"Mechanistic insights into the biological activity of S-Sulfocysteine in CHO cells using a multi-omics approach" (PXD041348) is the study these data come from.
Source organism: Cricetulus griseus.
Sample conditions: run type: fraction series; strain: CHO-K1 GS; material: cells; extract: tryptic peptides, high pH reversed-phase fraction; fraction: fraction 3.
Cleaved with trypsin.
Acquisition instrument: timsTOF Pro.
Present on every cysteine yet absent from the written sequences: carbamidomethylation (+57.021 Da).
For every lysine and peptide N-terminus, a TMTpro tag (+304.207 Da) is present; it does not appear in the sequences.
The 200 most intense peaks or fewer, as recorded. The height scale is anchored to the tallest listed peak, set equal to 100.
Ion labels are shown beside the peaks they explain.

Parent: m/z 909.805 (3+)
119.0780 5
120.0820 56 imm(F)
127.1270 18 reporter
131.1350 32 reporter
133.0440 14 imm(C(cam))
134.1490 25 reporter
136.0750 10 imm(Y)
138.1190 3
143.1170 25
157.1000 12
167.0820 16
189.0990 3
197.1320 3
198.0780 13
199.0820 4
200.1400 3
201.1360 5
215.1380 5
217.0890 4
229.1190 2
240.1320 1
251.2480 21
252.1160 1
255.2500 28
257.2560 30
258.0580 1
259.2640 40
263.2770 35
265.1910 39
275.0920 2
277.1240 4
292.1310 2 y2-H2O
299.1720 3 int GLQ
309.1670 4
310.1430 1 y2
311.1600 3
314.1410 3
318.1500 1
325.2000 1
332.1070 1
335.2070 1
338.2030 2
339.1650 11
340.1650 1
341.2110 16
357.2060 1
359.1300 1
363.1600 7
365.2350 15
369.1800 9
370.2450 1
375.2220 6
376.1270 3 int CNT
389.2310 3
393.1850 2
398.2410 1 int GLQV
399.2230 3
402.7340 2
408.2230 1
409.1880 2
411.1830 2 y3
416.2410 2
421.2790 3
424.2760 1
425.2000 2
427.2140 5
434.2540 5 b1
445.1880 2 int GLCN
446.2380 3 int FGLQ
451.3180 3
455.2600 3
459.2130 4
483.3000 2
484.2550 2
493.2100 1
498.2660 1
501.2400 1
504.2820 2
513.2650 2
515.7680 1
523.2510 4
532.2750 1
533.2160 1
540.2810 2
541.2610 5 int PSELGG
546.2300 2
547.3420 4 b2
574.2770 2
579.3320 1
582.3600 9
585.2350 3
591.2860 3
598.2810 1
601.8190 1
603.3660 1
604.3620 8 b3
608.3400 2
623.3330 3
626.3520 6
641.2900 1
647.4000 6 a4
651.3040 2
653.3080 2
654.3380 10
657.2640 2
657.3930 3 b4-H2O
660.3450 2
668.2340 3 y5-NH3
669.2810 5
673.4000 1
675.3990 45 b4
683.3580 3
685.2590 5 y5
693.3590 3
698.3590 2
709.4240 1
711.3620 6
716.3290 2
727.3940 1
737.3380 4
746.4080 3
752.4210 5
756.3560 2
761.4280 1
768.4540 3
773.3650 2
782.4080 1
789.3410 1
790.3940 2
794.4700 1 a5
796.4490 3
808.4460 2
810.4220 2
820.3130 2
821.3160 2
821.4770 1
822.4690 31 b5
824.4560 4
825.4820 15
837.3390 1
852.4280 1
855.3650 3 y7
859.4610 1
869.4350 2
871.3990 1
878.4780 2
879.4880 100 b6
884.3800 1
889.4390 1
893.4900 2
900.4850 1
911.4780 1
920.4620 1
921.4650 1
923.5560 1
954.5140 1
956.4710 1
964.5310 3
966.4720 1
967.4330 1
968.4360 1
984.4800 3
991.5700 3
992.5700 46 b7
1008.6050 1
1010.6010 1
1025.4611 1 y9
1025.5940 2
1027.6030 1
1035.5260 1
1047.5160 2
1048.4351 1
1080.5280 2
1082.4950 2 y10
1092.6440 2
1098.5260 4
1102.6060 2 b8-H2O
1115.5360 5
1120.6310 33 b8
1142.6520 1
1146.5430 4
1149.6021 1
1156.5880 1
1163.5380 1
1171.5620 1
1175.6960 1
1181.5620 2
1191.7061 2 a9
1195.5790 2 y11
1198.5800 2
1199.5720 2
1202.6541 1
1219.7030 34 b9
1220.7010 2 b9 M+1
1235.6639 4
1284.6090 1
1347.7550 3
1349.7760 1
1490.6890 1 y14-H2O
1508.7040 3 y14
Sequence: ELGAFGLQVPSELGGLGLCNTQY [0.99]
Elemental formula: C115[13C]7H192N28[15N]2O38S; Monoisotopic mass: 2726.3910 Da; Bond coverage: 16 of 22; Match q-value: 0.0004; Taxon: Cricetulus griseus; Precursor neutral mass: 2726.393 Da; Termini: one end was not made by the enzyme; Order not fixed by the main ion series: P10-E12, G15-L16, G17-L18, C19-N20, Q22-Y23